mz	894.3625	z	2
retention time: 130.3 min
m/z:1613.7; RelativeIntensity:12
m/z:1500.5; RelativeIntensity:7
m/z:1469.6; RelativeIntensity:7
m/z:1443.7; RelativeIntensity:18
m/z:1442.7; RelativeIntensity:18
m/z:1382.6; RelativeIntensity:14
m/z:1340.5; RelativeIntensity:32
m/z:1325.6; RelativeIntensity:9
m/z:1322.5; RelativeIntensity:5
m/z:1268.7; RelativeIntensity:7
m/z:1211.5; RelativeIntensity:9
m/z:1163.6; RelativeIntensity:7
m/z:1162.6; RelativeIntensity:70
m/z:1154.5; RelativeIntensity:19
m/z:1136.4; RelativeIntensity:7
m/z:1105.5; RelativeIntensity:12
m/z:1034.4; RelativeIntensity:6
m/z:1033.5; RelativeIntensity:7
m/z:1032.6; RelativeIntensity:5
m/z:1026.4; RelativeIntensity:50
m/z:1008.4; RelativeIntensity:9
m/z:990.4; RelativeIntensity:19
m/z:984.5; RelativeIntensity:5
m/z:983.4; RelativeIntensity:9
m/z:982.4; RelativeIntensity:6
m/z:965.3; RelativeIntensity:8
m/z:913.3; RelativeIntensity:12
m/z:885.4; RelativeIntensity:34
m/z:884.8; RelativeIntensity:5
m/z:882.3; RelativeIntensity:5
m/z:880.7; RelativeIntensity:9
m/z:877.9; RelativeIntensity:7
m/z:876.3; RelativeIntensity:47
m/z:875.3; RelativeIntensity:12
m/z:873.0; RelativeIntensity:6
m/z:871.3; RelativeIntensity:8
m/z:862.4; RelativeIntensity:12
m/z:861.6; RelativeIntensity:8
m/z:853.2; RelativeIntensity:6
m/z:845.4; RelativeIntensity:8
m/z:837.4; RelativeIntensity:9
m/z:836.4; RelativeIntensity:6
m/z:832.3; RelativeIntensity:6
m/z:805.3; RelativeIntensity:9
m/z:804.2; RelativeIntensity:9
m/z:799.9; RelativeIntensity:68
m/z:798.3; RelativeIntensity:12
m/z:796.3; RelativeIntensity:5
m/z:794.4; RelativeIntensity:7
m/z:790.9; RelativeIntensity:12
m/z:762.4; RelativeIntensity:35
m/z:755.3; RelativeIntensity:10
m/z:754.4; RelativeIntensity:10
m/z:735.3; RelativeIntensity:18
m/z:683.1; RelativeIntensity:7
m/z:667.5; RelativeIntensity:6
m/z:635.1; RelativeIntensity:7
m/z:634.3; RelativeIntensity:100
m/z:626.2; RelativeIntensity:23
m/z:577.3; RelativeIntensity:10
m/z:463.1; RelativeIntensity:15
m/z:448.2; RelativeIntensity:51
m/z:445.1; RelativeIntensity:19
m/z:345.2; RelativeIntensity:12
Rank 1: (+42.01)-M(+15.99)ESGYGDDLQGEC(+57.02)LR (firm)
Theoretical neutral mass: 1786.7138 Da
Cleavages seen: 14 of 14
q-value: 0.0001
Measured neutral mass: 1786.710 Da
Annotated peaks: b4-H2O 445.1, y3 448.2, b4 463.1, y4 577.3, b5 626.2, y5 634.3, y5 iso1 635.1, y13²⁺ 735.3, y6 762.4, y14-H2O²⁺ 790.9, b7 798.3, y14²⁺ 799.9, y7 875.3, prec-H2O²⁺ 885.4, b8 913.3, y8 990.4, b9-H2O 1008.4, b9 1026.4, y9 1105.5, b10-H2O 1136.4, b10 1154.5, y10 1162.6, y10 iso1 1163.6, b11 1211.5, b12-H2O 1322.5, y11 1325.6, b12 1340.5, y12 1382.6, y13 1469.6, b13 1500.5, b14 1613.7

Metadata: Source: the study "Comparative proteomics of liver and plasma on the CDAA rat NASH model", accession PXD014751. Species of origin: Rattus norvegicus. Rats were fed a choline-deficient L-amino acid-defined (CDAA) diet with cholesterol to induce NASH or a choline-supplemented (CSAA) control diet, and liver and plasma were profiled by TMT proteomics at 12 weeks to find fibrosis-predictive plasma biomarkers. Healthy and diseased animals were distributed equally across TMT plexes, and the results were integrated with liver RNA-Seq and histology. Conditions of this sample: strain: Han Wistar (RjHan:WI); time: 12 weeks on diet; diet: CDAA and CSAA animals mixed in one TMT plex. Proteins were subjected to digestion with trypsin. Mass spectrometer Orbitrap Fusion Lumos, fragmentation CID. Expect fragment mass errors of up to 0.5 m/z.